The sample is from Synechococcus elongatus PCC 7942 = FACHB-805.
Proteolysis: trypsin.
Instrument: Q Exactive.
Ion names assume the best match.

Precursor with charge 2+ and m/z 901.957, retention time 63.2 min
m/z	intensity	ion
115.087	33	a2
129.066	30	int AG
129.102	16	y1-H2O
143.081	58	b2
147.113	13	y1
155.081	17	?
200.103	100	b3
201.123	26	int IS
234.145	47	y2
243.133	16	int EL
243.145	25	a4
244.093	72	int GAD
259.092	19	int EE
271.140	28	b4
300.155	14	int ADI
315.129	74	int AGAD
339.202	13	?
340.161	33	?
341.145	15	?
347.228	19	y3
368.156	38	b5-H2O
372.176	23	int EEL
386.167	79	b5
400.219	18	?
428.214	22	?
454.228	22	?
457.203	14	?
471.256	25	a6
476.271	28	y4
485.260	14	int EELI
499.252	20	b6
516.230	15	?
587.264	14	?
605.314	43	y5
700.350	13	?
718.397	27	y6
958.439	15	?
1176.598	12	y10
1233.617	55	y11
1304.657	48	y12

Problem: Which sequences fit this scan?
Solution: AAGADIAGSEELIEEISK
How sure: very high, 99%

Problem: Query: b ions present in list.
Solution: b2, b3, b4, b5 and b6.